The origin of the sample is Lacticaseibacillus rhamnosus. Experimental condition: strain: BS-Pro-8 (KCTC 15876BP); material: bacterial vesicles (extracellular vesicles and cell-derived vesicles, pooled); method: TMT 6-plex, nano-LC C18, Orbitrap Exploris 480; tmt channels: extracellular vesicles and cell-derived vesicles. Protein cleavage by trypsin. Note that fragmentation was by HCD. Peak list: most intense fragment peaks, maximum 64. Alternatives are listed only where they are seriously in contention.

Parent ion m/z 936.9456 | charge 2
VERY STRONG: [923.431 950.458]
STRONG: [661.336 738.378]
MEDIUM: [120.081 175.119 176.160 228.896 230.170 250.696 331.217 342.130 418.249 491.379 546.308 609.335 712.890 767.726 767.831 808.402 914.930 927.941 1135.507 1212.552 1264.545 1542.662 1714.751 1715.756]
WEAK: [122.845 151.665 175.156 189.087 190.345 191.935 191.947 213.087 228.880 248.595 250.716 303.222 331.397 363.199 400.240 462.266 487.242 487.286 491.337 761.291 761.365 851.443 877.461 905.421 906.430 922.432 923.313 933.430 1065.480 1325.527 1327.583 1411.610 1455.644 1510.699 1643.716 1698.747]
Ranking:
1) [+229.1629]-TSQDFDPDEFVTSR, secure
Mods: a TMT 6/10/11-plex tag on the N-terminus | Elemental formula: C78[13C]4H122N19[15N]O30 | Monoisotopic mass: 1871.8740 Da | Precursor mass error: +1.4 ppm | Share of listed intensity explained: 72% | Bond coverage: 11 of 13 | Observed mass: 1871.877 Da
Annotated peaks: 120.081 is Imm-F, 175.119 is y(1), 189.087 is int. TS, 213.087 is int. DP, 230.170 is tag ion, 303.222 is a(1), 331.217 is b(1), 342.130 is int. PDE, 363.199 is y(3), 400.240 is b(2)-H2O, 418.249 is b(2), 462.266 is y(4), 546.308 is b(3), 609.335 is y(5), 661.336 is b(4), 738.378 is y(6), 808.402 is b(5), 905.421 is b(6)-H2O, 923.431 is b(6), 927.941 is prec-H2O²⁺, 933.430 is y(8)-NH3, 950.458 is y(8), 1065.480 is y(9), 1135.507 is b(8), 1212.552 is y(10), 1264.545 is b(9), 1327.583 is y(11), 1411.610 is b(10), 1455.644 is y(12), 1510.699 is b(11), 1542.662 is y(13)